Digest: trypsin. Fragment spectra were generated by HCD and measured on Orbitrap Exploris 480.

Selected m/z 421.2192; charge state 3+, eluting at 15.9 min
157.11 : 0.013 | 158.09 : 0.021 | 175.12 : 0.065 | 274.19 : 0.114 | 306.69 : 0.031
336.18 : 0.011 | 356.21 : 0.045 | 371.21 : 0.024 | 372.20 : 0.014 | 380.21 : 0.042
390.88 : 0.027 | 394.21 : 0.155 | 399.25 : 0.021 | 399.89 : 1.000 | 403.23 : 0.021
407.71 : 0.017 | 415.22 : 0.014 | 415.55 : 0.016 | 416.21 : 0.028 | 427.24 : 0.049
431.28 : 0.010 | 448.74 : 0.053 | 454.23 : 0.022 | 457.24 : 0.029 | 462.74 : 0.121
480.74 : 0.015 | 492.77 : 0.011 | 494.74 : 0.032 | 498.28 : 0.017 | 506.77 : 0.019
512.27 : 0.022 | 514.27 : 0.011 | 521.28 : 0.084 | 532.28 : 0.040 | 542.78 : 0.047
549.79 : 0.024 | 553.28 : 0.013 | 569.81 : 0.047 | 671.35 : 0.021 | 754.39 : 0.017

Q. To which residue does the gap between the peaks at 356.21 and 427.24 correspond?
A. Observed difference: 71.03. Matching residue: alanine (A). Residue mass: 71.04.

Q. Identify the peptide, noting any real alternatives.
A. RGAAAM[Oxidation]REEVR
Match confidence: 99%

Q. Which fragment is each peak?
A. y1-H2O = 157.11, y1-NH3 = 158.09, y1 = 175.12, y2 = 274.19, y5-NH3^2 = 336.18, b4 = 356.21, a5 = 399.25, precursor-CH4SO^3 = 399.89, y3 = 403.23, precursor-H2O^3 = 415.22, precursor-NH3^3 = 415.55, b5 = 427.24, y8-NH3^2 = 480.74, b9^2 = 494.74, y4-H2O = 514.27, y10-CH4SO^2 = 521.28, y4 = 532.28, y10^2 = 553.28, y5-NH3 = 671.35

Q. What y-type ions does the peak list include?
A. y1, y2, y3, y4 and y10.